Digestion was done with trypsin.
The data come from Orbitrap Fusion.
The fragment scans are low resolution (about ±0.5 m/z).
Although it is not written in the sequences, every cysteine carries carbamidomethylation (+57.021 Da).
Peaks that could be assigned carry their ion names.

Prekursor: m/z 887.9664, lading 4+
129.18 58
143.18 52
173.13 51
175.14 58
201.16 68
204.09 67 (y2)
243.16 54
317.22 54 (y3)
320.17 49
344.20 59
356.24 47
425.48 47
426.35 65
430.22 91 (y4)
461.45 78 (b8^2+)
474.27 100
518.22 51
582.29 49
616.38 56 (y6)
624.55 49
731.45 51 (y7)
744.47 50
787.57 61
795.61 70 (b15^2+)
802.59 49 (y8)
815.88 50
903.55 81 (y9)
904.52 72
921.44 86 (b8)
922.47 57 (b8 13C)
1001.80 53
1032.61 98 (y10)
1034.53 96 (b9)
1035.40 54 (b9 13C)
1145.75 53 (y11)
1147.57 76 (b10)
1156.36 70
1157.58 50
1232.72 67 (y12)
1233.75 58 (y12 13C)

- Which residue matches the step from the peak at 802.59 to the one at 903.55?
  The step is 100.96; threonine (T) has residue mass 101.05 and matches it.

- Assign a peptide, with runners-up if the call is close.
  #1 KAM(ox)LQDM(ox)AILTGGQVISEEVGLSLETADVSLLGK (99%)

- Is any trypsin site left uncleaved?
  1 in total, after K1.